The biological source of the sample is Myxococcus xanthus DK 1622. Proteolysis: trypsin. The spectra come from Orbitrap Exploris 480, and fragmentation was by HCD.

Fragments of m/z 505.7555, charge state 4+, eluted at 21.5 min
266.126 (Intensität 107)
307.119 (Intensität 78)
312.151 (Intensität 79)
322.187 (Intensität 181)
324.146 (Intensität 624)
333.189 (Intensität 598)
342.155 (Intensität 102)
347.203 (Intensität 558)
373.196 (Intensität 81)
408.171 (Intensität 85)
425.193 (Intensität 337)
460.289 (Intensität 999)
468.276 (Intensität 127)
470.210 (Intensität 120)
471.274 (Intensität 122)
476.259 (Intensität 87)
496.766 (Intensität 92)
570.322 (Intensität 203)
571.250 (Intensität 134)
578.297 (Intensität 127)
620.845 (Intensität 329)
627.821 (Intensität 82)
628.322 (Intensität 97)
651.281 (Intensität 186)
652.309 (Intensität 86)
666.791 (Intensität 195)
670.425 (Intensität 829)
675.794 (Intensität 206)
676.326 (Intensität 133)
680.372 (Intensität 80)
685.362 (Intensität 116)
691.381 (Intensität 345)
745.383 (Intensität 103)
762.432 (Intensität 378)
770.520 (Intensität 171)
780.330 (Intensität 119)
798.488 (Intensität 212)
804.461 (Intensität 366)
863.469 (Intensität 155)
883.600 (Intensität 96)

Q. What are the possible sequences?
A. WHTPEETGFHQPILTAR - 0.99

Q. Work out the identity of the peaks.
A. y3 = 347.203, y4 = 460.289, y6 = 670.425, y7 = 798.488, y8(2+) = 468.276, y10(2+) = 570.322, y11(2+) = 620.845, y12(2+) = 685.362, b2 = 324.146, b3 = 425.193, b5 = 651.281, b6 = 780.330, b11(2+) = 675.794, b11-18(2+) = 666.791, int. HQ = 266.126, int. GFH = 342.155, int. HQPI = 476.259

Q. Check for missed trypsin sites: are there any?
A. None.

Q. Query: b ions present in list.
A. b2, b3, b5, b6 and b11.

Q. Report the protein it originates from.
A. Methyltransferase domain-containing protein (MXAN_7068, Q1CWP2), residues 250 to 266.

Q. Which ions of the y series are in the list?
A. y3, y4, y6, y7, y8, y10, y11 and y12.